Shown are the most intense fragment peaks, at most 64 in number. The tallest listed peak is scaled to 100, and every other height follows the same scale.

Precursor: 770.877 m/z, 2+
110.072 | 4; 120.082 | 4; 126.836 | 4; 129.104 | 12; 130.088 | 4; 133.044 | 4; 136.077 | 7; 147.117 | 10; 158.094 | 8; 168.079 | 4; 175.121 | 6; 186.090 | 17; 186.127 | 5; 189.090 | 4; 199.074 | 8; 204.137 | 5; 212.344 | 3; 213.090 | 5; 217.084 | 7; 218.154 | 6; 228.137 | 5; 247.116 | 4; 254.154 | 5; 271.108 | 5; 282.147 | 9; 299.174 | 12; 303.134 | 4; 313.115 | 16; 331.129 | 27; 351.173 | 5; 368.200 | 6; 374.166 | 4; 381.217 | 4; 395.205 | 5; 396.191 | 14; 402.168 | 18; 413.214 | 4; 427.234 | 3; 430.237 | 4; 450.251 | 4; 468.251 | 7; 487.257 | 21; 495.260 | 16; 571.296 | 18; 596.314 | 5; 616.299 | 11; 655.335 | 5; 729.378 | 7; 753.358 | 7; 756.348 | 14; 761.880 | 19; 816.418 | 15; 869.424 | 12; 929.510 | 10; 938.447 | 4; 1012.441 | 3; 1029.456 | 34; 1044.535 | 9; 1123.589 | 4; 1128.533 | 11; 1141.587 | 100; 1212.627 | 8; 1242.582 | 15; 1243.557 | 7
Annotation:
  147.117 y1
  218.154 y2
  381.217 y3
  468.251 y4
  596.314 y5
  756.348 y6
  869.424 y7
  1029.456 y8
  1128.533 y9
  1242.582 y10
  186.090 b2
  299.174 b3
  413.214 b4
  129.104 y1-H2O
  130.088 y1-NH3
  1012.441 y8-NH3
  168.079 b2-H2O
  282.147 b3-NH3
  395.205 b4-H2O
  396.191 b4-NH3
  495.260 b5-NH3
  158.094 a2
  761.880 parent-H2O++
  133.044 immonium C(cam)
  136.077 immonium Y
Suggested sequence: QGINVC(cam)LC(cam)QSYAK [99%]
Formula: C64H105N19O21S2; Intensity explained: 39%; Bonds covered: 11 of 12; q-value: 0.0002; Source protein: Aspartate aminotransferase, mitochondrial (GOT2, P00505); Taxon: Homo sapiens; Observed mass: 1539.739 Da

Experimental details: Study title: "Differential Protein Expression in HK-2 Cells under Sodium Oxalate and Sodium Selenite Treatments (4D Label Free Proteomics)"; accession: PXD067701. Species sampled: Homo sapiens. Recorded for this sample: strain: HK-2; material: cells. Peptides were generated by digestion with trypsin. Mass spectrometer Q Exactive, fragmentation HCD.